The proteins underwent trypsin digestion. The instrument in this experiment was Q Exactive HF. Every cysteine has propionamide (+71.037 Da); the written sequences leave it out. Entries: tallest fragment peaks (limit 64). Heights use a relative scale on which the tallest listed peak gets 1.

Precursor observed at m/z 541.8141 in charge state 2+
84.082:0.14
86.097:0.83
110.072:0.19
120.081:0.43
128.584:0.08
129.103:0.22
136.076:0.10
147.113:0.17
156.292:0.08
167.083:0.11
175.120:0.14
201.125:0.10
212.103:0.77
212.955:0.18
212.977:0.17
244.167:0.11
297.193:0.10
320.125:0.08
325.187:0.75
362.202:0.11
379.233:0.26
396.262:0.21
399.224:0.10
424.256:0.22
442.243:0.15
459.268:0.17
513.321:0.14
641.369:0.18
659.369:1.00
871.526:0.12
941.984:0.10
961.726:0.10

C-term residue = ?
Lysine, written K.

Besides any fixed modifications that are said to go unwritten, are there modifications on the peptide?
No, nothing to report.

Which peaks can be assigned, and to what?
147.113 y1 +K, 362.202 y3 +TN, 659.369 y6 +PSI, 871.526 y8 +LV, 212.103 b2 +PN, 325.187 b3 +L, 424.256 b4 +V, 129.103 y1-H2O, 641.369 y6-H2O, 297.193 a3, 396.262 a4, 201.125 internal-SI, 399.224 internal-PSIT, 84.082 imm K-NH3, 86.097 imm L/I

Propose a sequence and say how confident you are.
1. PNLVPSITNK (prob. 99%)

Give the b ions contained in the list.
b2, b3 and b4.

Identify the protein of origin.
Cytochrome c oxidase subunit 5B, mitochondrial (COX5B, P00428), residues 77 to 86.